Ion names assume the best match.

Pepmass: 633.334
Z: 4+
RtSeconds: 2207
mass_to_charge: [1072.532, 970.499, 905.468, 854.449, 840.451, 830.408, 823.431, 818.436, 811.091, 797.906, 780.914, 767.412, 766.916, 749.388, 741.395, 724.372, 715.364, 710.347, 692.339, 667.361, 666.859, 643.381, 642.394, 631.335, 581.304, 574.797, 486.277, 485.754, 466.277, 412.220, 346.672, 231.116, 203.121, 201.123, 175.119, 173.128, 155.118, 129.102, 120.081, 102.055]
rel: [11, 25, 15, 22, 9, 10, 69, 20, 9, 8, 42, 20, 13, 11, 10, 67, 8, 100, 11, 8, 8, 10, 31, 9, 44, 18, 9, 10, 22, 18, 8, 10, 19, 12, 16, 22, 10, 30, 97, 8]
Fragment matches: 175.119 y1 +R, 466.277 y3 +YK, 581.304 y4 +D, 710.347 y5 +E, 823.431 y6 +L, 412.220 y6++, 970.499 y7 +F, 485.754 y7++, 749.388 y12++, 767.412 y19+++, 811.091 y20+++ +M, 231.116 b2 +VM, 818.436 b7, 905.468 b8 +S, 574.797 b10++ +KD, 631.335 b11++ +L, 666.859 b12++ +A, 724.372 b13++ +D, 780.914 b14++ +L, 854.449 b15++ +F, 692.339 y5-H2O, 346.672 y5-H2O++, 715.364 b13-H2O++, 203.121 a2, 102.055 E immonium, 120.081 F immonium, 667.361 b12++ iso1
Interpretation: VMVRQGFSKDLADLFLEDYKR
P(correct): 99%
Mods: none; Elemental formula: C114H180N30O33S; Calculated mass: 2529.3050 Da; Intensity explained: 80%; Taxon: Akkermansia muciniphila; Order not fixed by the main ion series: V3-F7, Y19-K20

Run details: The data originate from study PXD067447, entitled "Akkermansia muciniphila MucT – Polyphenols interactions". Species sampled: Akkermansia muciniphila ATCC BAA-835. The sample: strain: MucT (ATCC BAA-835); material: cells; medium: basal medium; treatment: vehicle control; time: 21 h. The enzyme used for digestion was trypsin. These are HCD spectra acquired on Orbitrap Exploris 480.